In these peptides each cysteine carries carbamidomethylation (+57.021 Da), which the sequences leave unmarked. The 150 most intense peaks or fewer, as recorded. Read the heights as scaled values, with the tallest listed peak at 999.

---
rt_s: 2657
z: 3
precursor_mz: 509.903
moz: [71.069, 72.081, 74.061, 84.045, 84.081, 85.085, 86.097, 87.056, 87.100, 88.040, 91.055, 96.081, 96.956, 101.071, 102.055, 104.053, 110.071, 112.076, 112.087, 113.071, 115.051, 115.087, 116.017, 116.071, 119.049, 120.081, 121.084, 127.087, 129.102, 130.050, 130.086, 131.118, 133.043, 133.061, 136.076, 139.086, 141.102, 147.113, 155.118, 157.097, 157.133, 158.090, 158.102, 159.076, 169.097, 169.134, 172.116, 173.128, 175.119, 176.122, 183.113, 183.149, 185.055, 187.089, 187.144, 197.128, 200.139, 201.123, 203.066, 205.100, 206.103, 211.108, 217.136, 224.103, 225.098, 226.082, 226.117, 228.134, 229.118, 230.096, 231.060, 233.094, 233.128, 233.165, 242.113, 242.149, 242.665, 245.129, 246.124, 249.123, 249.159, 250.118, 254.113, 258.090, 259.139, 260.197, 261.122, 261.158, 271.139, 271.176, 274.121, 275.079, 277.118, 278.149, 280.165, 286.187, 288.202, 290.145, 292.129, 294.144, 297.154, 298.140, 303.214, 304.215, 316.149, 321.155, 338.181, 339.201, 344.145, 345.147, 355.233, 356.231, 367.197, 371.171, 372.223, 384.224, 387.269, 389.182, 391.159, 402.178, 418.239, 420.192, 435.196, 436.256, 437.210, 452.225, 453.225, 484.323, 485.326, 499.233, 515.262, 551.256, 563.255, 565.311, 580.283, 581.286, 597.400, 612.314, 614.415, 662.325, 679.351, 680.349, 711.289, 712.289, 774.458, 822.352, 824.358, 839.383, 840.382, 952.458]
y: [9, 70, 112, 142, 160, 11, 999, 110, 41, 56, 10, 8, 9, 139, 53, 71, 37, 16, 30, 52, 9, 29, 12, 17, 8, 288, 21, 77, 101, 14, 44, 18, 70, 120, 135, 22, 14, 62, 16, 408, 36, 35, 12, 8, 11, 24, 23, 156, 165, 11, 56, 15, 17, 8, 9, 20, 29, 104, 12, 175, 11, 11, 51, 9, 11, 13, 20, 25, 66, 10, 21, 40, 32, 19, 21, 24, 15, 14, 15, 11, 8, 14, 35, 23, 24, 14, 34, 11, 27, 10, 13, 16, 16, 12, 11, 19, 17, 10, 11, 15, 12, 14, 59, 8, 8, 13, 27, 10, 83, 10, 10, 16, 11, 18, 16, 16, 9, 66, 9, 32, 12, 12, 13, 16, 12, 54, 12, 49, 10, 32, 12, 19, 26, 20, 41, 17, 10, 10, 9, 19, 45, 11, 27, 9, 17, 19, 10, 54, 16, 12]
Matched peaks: 86.097 is immonium L/I | 120.081 is immonium F | 205.100 is a2 | 84.081 is immonium K-NH3 | 74.061 is y1++ | 87.056 is immonium N | 129.102 is y1-H2O | 344.145 is int(LDD) | 104.053 is immonium M | 133.043 is immonium C(cam) | 147.113 is y1 | 303.214 is y2 | 88.040 is immonium D | 839.383 is y6 | 679.351 is y5 | 130.086 is y1-NH3 | 87.100 is immonium L/I isotope | 233.094 is b2 | 112.087 is immonium R-NH3 | 121.084 is immonium F isotope | 565.311 is y4 | 822.352 is y6-NH3 | 286.187 is y2-NH3 | 662.325 is y5-NH3 | 840.382 is y6 isotope | 420.192 is y6++ | 418.239 is y3 | 952.458 is y7 | 206.103 is a2 isotope | 85.085 is immonium K-NH3 isotope | 680.349 is y5 isotope | 345.147 is int(LDD) isotope | 304.215 is y2 isotope
Hits:
1) TMLDDLCNFDRK, 99%
Mods: only the fixed ones
Elemental formula: C63H102N18O22S2
Calculated mass: 1526.6857 Da
Cleavages seen: 8 of 11

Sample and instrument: The digesting enzyme was trypsin. Precursor fragmentation: HCD.